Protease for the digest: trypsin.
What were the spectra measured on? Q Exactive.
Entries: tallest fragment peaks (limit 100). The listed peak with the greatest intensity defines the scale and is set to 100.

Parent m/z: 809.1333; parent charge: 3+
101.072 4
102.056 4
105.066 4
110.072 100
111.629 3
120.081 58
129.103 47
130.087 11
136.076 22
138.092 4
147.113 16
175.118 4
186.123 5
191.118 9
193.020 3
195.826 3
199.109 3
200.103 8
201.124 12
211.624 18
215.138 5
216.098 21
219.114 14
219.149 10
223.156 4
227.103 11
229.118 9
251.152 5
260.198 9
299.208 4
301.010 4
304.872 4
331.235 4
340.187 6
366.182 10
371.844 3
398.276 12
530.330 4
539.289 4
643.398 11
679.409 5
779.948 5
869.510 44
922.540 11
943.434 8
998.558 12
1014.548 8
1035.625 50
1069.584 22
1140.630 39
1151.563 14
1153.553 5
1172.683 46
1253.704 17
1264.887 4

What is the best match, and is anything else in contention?
KGLVLFTYLHLAAEPELAQALK
Assignment confidence: very strong

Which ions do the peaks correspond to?
| m/z | ion |
|---|---|
| 101.072 | immonium Q |
| 102.056 | immonium E |
| 110.072 | immonium H |
| 120.081 | immonium F |
| 129.103 | y1-H2O |
| 130.087 | y1-NH3 |
| 136.076 | immonium Y |
| 147.113 | y1 |
| 186.123 | b2 |
| 199.109 | internal EP-CO |
| 200.103 | internal AQ |
| 223.156 | internal LH-CO |
| 227.103 | internal EP |
| 251.152 | internal LH |
| 260.198 | y2 |
| 299.208 | b3 |
| 331.235 | y3 |
| 340.187 | internal PEL |
| 398.276 | b4 |
| 530.330 | y5 |
| 869.510 | y8 |
| 922.540 | b8 |
| 998.558 | y9 |
| 1035.625 | b9 |
| 1069.584 | y10 |
| 1140.630 | y11 |
| 1172.683 | b10 |
| 1253.704 | y12 |

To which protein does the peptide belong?
Alanine dehydrogenase (ald, Q08352), residues 86 to 107.